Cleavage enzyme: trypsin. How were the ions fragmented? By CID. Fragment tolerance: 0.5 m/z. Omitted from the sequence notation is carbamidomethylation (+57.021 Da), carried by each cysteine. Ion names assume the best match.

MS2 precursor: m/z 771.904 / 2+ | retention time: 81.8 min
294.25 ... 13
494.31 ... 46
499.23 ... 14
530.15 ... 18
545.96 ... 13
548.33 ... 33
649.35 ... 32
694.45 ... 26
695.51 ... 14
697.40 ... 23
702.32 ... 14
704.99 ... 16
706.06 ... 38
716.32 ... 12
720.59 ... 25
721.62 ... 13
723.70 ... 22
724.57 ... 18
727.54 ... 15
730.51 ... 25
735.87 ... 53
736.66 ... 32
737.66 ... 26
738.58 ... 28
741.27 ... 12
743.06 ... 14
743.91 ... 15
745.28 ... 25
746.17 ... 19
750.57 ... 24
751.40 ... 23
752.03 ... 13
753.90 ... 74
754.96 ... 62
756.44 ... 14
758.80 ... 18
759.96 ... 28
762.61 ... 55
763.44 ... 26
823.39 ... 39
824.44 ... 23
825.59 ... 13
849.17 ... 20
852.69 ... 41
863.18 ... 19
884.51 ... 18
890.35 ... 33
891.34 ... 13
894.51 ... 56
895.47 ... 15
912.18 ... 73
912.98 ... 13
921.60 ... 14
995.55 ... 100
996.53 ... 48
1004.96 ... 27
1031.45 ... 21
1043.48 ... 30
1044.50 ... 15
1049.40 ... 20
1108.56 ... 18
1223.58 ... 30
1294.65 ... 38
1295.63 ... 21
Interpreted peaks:
y2 +FK	294.25
y4 +SI	494.31
y6 +SL	694.45
y7 +E	823.39
y8 +A	894.51
y9 +T	995.55
y10 +I	1108.56
y11 +D	1223.58
y12 +A	1294.65
b5	548.33
b6 +T	649.35
b10	1049.40
b7-H2O	702.32
b10-H2O	1031.45
p-H2O^2	762.61
y6+i	695.51
y7+i	824.44
y8+i	895.47
y9+i	996.53
y12+i	1295.63
Call: TFADITAESLSIFK
Est. probability: 0.99
Modified residues: none
Molecular formula: C71H111N15O23
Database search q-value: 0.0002
Order taken from the database: T1-F2, S9-L10, S11-I12, F13-K14